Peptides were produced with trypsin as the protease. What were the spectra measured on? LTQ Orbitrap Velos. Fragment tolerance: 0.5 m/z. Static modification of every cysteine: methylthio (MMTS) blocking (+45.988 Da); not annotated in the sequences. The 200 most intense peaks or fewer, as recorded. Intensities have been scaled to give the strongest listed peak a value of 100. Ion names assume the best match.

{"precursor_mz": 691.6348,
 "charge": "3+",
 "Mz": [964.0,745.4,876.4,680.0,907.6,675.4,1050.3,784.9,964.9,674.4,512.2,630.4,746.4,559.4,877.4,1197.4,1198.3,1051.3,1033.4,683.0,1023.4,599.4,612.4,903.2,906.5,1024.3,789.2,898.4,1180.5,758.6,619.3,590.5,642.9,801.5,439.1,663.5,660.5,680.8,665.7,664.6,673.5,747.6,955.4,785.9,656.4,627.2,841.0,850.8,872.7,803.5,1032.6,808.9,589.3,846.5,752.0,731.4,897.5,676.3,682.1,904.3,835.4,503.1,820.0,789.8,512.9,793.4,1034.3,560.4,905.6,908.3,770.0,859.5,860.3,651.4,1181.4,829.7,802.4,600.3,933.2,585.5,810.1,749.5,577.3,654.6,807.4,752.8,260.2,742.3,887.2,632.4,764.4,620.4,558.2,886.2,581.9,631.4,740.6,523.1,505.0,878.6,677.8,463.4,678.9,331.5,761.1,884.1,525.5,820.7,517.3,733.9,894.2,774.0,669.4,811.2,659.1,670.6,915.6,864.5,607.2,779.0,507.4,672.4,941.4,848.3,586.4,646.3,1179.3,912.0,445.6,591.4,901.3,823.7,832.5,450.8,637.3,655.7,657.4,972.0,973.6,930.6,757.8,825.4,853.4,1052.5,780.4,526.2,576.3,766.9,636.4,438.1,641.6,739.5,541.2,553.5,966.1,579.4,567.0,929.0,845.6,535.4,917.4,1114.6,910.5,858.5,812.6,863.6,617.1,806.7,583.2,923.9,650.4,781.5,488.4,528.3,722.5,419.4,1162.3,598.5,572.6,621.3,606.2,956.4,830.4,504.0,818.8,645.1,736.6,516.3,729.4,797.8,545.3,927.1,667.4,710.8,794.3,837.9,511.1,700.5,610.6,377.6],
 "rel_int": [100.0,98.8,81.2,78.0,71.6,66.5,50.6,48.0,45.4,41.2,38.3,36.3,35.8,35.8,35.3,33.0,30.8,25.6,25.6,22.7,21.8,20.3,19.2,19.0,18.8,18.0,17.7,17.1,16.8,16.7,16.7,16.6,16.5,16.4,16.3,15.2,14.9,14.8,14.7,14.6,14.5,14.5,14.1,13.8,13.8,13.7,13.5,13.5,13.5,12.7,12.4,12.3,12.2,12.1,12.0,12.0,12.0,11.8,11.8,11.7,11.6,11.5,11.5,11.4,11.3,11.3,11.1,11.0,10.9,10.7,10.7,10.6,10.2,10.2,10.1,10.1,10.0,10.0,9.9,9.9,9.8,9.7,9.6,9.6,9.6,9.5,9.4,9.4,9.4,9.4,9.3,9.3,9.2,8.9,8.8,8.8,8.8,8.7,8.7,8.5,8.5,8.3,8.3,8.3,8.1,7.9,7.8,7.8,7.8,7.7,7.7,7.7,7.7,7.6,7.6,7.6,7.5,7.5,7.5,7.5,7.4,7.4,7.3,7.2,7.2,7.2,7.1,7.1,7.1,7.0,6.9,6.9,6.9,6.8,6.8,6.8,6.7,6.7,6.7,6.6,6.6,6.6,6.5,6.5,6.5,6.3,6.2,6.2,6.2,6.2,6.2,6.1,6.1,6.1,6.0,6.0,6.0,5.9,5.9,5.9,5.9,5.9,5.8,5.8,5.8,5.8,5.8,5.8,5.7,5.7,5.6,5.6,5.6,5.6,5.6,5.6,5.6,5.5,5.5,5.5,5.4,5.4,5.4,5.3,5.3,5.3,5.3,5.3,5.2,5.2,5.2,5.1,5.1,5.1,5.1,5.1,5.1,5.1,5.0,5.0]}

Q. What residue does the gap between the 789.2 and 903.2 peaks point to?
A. Subtraction gives 114.0, which matches the residue mass of asparagine (N) (114.0).

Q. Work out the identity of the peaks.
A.
  260.2 y2 +IK
  559.4 y5 +NNA
  630.4 y6 +A
  745.4 y7 +D
  876.4 y8 +M
  1023.4 y9 +F
  512.2 y9^2+
  642.9 y11^2+ +NF
  674.4 b5
  789.2 b6 +D
  903.2 b7 +N
  1050.3 b8 +F
  1197.4 b9 +F
  599.4 b9^2+
  907.6 b15^2+
  964.0 b16^2+ +I
  560.4 y5 13C
  631.4 y6 13C
  746.4 y7 13C
  877.4 y8 13C
  904.3 b7 13C
  1024.3 y9 13C
  1051.3 b8 13C
  1198.3 b9 13C

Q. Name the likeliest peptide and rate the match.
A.
1. MMTYFDNFFMDANNAIK (99%)

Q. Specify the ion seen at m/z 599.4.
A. m/z 599.4: b9^2+, the first 9 residues (MMTYFDNFF), charge 2+.

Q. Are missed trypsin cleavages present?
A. Count: 0.